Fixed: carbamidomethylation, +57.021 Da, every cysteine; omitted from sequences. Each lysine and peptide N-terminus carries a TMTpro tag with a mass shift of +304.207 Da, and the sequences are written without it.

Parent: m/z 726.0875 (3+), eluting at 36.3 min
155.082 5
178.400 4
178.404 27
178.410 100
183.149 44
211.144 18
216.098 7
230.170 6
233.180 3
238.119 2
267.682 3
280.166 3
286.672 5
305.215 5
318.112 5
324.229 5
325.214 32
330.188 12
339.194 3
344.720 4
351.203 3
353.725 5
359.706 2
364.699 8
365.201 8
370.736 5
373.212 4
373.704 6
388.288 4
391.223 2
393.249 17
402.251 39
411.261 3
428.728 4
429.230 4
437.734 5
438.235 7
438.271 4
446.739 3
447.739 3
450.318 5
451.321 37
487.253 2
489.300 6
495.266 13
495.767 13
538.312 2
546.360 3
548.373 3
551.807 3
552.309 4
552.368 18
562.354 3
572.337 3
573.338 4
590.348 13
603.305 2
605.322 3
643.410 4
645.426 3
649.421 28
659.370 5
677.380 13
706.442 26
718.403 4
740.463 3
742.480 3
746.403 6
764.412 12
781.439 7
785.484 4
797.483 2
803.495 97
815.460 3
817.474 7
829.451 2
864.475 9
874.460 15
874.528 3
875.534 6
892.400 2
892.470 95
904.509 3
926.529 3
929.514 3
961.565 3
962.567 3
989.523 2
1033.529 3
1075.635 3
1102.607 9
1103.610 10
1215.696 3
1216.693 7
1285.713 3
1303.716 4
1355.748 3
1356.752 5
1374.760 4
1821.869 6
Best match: PSTSSQPILSAPGPTK
ID confidence: 99%
Alternatives: n/a
Formula: C84[13C]14H164N20[15N]4O30
Calculated monoisotopic mass: 2175.2396 Da
Precursor error: +0.5 ppm
Matched intensity: 61%
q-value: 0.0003
Measured neutral mass: 2175.241 Da
Fragment annotation:
y5: 803.50
b6: 892.47
PI-CO internal: 183.15
y5++: 402.25
y1: 451.32
y3++: 325.21
y3: 649.42
y4: 706.44
PI internal: 211.14
y2: 552.37
y5-H2O++: 393.25
b6-H2O: 874.46
b3: 590.35
b4: 677.38
b5: 764.41
b8 M+1: 1103.61
b8: 1102.61
a6: 864.48
SQ internal: 216.10
b5-H2O: 746.40
b2: 489.30
b4-H2O: 659.37
PG internal: 155.08
y4++: 353.73
intact tag: 305.22
PIL internal: 324.23
y4-H2O++: 344.72
y5-H2O: 785.48
b3-H2O: 572.34
y7 M+1: 962.57
y2-H2O++: 267.68
a3: 562.35
y7: 961.57
PILS internal: 411.26
y6: 874.53
b11-H2O: 1355.75
b9: 1215.70
b7: 989.52

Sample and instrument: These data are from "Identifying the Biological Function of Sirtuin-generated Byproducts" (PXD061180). Sample from Homo sapiens. Sample conditions: strain: HCT116; material: cell lysate; extract: soluble fraction after 48-58 °C heat gradient; multiplexed treatments: water control, O-acetyl-ADP-ribose, ADP-ribose, nicotinamide, NAD, AMP (1 mM each). Proteolysis: trypsin. Instrument: Orbitrap Fusion Lumos; fragmentation: HCD.